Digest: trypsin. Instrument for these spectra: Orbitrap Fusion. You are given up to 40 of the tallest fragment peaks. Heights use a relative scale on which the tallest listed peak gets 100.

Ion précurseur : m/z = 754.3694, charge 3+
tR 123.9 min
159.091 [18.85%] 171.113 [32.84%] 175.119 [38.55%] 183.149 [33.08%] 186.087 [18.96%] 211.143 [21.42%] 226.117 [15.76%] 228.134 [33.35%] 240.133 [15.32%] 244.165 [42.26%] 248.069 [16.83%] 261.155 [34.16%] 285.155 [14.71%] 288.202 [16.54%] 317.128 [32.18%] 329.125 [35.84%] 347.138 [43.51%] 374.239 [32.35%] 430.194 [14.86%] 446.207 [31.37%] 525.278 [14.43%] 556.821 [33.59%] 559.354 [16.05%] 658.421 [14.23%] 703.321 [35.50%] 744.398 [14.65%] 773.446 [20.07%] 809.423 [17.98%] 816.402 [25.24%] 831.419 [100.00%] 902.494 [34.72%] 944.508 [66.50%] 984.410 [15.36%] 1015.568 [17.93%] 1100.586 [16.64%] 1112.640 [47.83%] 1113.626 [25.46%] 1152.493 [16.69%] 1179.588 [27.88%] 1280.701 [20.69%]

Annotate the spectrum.
261.155  y2 +NK
374.239  y3 +L
831.419  y8
944.508  y9 +L
1100.586  y11 +GV
248.069  b2 +C(cam)S
347.138  b3 +V
446.207  b4 +V
703.321  b6 +WA
816.402  b7 +L
329.125  b3-H2O
171.113  LG internal
186.087  GQ internal
228.134  LN internal
317.128  C(cam)GV internal
159.091  W immonium

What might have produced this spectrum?
C(cam)SVVWALGQC(cam)GVLGADDVLNK
How sure: firm